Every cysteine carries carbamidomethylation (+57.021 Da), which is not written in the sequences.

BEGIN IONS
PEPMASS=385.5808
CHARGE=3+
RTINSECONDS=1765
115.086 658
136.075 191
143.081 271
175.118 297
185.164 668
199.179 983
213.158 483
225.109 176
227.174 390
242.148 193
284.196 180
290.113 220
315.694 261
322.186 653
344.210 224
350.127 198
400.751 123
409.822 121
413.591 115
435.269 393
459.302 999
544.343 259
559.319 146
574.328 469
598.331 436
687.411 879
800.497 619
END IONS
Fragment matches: 459.302 y4; 574.328 y5 +D; 687.411 y6 +L; 344.210 y6 2+; 800.497 y7 +I; 400.751 y7 2+; 143.081 b2 +AA; 242.148 b3 +V; 115.086 a2; 185.164 VI-CO internal; 199.179 II-CO internal; 213.158 VI internal; 227.174 II internal; 284.196 AVI internal
Possible peptides:
1. AAVIILDGVRK (confident)
Formula: C52H95N15O14
Monoisotopic mass: 1153.7183 Da
Explained intensity: 67%
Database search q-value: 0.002
Source protein: Putative oxidoreductase SadH (MSMEI_4926, I7FJ79)
Residues: 225-235

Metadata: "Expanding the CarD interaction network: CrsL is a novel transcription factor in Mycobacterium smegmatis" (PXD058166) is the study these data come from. The sample was sourced from Mycolicibacterium smegmatis. The enzyme used for digestion was trypsin. Tandem mass spectra were obtained on Orbitrap Fusion Lumos by means of HCD fragmentation.